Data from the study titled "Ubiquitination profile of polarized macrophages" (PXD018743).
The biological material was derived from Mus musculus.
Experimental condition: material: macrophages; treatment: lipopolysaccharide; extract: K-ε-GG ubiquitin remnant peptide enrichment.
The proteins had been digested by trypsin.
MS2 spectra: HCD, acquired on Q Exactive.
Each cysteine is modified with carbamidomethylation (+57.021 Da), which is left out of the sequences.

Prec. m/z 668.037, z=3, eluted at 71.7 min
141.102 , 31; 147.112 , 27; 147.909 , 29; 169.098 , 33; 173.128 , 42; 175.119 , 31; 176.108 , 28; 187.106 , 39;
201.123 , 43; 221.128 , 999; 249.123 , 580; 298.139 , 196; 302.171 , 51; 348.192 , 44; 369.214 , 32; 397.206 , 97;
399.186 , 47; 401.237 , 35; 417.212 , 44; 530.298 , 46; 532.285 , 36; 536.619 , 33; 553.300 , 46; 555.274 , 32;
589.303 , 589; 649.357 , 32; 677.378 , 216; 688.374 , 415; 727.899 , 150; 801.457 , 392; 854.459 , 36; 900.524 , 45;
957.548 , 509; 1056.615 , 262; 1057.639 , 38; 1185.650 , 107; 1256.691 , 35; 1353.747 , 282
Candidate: TFVSITPAEVGVLVGK(gg)DR
Estimated confidence: confident
Mods: a diglycine remnant of ubiquitin on K16 | Formula: C89H148N24O28 | Monoisotopic mass: 2001.0895 Da | Explained intensity: 96% | Cleavages seen: 14 of 17 | Protein: Profilin-1 (Pfn1, P62962) | Position in protein: 39-56 | Neutral mass: 2001.089 Da
Identified fragments:
- internal PA-CO, 141.102
- internal PA, 169.098
- internal SI-CO, 173.128
- y(1), 175.119
- internal VS, 187.106
- internal SI, 201.123
- a(2), 221.128
- b(2), 249.123
- internal PAE, 298.139
- internal SIT, 302.171
- b(3), 348.192
- internal PAEV, 397.206
- internal TPAE, 399.186
- y(6)++, 401.237
- b(4)-H2O, 417.212
- b(5)-H2O, 530.298
- y(3), 532.285
- internal PAEVGV, 553.300
- y(4), 589.303
- b(6), 649.357
- y(12)++, 677.378
- y(5), 688.374
- y(13)++, 727.899
- y(6), 801.457
- y(7), 900.524
- y(8), 957.548
- y(9), 1056.615
- y(10), 1185.650
- y(11), 1256.691
- y(12), 1353.747